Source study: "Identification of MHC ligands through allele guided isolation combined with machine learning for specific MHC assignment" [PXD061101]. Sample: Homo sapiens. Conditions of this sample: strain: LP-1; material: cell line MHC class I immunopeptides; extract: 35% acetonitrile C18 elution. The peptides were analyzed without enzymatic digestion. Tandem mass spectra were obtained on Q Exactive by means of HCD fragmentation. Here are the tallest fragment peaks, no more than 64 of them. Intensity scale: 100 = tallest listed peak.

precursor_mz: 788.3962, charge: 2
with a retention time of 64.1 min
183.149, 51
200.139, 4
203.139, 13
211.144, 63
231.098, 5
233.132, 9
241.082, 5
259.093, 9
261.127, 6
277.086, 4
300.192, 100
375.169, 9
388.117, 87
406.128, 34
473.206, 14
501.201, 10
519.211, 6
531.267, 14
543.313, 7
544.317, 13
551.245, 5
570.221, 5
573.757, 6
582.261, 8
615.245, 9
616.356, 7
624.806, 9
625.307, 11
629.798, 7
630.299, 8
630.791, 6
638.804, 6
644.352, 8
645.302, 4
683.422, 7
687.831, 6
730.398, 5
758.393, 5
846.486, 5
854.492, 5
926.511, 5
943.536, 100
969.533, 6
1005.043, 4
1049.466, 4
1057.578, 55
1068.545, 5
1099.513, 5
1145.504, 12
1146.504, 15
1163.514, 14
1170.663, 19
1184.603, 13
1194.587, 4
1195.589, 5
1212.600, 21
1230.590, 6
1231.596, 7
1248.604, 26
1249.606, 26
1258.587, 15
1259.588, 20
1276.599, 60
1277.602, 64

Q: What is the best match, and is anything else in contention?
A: EEM(ox)INPYRNLPLA
Reliability: 99%

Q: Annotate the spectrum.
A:
mz,ion
183.149,LP-CO internal
203.139,y2
211.144,LP internal
231.098,a2
233.132,M(ox)I-CO internal
241.082,b2-H2O
259.093,b2
261.127,M(ox)I internal
277.086,EM(ox) internal
300.192,y3
375.169,M(ox)IN internal
388.117,b3-H2O
406.128,b3
501.201,b4-H2O
519.211,b4
531.267,NPYR internal
582.261,b9++
615.245,b5-H2O
629.798,b10-H2O++
630.299,b10-H2O++ 13C
638.804,b10++
644.352,PYRNL internal
683.422,y6
846.486,y7
926.511,y8-NH3
943.536,y8
1049.466,b8
1057.578,y9
1099.513,b9-CH4SO
1145.504,b9-H2O
1146.504,b9-H2O 13C
1163.514,b9
1170.663,y10
1212.600,b10-CH4SO
1248.604,a10
1249.606,a10 13C
1258.587,b10-H2O
1259.588,b10-H2O 13C
1276.599,b10
1277.602,b10 13C

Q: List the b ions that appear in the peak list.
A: b2, b3, b4, b8, b9 and b10.

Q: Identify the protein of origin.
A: Large neutral amino acids transporter small subunit 1 (SLC7A5, Q01650), residues 265 to 277.

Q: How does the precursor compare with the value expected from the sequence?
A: The theoretical m/z is 788.3954, which gives an error of +1.0 ppm.